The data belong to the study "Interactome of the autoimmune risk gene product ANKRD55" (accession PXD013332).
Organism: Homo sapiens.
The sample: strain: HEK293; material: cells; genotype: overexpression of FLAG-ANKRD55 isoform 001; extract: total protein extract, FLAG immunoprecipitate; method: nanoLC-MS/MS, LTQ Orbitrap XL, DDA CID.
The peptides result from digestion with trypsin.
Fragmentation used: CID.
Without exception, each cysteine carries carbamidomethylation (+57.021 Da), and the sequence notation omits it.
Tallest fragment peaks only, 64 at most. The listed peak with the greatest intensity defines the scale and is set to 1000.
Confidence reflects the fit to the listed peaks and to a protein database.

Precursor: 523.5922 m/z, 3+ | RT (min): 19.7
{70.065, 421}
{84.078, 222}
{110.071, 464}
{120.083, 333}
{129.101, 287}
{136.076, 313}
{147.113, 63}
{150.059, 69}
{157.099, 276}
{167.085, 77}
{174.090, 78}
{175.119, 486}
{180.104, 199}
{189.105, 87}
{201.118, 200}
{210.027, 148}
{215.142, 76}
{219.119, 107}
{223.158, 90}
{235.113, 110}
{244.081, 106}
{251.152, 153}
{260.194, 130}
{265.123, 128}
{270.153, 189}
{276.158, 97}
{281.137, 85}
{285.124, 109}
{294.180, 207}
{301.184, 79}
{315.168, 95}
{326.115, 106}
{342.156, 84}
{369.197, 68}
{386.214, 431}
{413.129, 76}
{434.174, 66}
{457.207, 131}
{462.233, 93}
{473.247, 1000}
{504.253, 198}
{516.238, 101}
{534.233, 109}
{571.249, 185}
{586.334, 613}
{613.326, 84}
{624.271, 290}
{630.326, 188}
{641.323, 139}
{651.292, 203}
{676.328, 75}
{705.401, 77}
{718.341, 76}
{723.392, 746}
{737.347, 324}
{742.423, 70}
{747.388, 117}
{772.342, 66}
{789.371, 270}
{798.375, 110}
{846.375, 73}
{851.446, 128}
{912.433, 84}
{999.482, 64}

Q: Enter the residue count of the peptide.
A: 14 residues long.

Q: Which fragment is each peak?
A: 175.119 (y1 +R), 386.214 (y3 +PN), 473.247 (y4 +S), 586.334 (y5 +L), 723.392 (y6 +H), 851.446 (y7 +Q), 462.233 (y12 3+), 457.207 (b5), 571.249 (b6 +N), 846.375 (b8 +FQ), 167.085 (b2-H2O), 157.099 (a2), 223.158 (internal HL-CO), 251.152 (internal HL), 70.065 (imm P), 110.071 (imm H), 120.083 (imm F)

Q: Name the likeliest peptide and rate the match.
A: PSSGQNFQHLSPNR
Assignment confidence: very strong
Competing matches: -